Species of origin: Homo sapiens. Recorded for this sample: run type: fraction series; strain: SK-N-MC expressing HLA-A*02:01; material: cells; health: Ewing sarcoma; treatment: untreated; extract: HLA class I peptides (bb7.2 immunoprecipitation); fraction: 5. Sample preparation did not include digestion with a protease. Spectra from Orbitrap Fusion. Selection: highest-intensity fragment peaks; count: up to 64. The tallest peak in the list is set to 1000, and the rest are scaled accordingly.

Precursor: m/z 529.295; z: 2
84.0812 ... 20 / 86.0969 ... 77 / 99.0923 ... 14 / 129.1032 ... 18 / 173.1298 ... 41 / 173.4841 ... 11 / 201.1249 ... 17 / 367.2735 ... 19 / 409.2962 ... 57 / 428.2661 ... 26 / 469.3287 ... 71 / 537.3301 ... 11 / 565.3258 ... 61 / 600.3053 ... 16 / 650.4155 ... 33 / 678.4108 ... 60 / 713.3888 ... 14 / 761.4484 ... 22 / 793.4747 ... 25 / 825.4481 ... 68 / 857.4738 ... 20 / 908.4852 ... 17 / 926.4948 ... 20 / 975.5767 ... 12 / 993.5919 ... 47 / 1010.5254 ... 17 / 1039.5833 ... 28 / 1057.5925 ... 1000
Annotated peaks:
857.47,y7
201.12,b2
428.27,b4
565.33,b5
678.41,b6
825.45,b7
926.49,b8
793.47,y7-CH4SO
761.45,b7-CH4SO
908.49,b8-H2O
173.13,a2
537.33,a5
650.42,a6
1057.59,precursor
86.10,Imm-L/I
Top hit: SLARHLM[+15.9949]TL [very strong]
Calculated monoisotopic mass: 1056.5750 Da | Matched intensity: 81% | Cleavages seen: 6 of 8 | Precursor neutral mass: 1056.575 Da | Residues whose order the peaks leave open: S1-L2, A3-R4